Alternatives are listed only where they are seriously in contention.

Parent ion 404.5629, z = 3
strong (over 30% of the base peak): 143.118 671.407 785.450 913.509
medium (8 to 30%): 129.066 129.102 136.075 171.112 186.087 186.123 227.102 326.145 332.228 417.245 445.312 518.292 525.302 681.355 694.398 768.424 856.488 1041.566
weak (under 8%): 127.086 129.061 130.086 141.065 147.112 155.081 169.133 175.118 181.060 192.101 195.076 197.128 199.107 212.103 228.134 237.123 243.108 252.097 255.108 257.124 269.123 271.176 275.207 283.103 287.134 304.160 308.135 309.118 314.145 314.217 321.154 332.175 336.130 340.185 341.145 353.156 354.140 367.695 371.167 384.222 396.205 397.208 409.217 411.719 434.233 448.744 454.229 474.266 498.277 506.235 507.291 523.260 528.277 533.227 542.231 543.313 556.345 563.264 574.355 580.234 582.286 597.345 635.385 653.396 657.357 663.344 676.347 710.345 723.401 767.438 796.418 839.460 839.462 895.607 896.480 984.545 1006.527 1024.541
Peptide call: GLGAGANPEIGKK [99%]
Matched intensity: 71%; Backbone bonds with an ion: 11 of 12; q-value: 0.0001; Neutral mass: 1210.667 Da
Labelled peaks:
- y6, 671.41
- a2, 143.12
- y7, 785.45
- y9, 913.51
- y4, 445.31
- b2, 171.11
- y3, 332.23
- int(AN), 186.09
- int(GA), 129.07
- y11, 1041.57
- y7-NH3, 768.42
- int(PEIGK), 525.30
- int(PE), 227.10
- y1-H2O, 129.10
- y8, 856.49
- int(GK), 186.12
- y5, 574.36
- b3, 228.13
- int(GAN), 243.11
- int(NP), 212.10
- int(PEI), 340.19
- int(GAGA), 257.12
- y10, 984.55
- y6-H2O, 653.40
- y1, 147.11
- y5-H2O, 556.35
- b7-H2O, 523.26
- int(PE-CO), 199.11
- y9-NH3^2, 448.74
- y9-NH3, 896.48
- y1-NH3, 130.09
- int(PEIG), 397.21
- y2, 275.21
- int(NPE), 341.15
- y11-NH3, 1024.54
- b6-H2O, 409.22
- y7-H2O, 767.44
- int(AGAN), 314.15
- y8-NH3, 839.46
- int(NPEI), 454.23
- y7-H2O^2, 384.22
- y3-H2O, 314.22

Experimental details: The sample derives from Staphylococcus aureus. Insoluble protein fraction digested with trypsin by microwave-assisted digestion (60°C, 30 min), dried, dissolved in 0.1% formic acid; nanoAcquity UPLC coupled to Q Exactive, HCD fragmentation. Protease: trypsin. Acquisition was done on Q Exactive.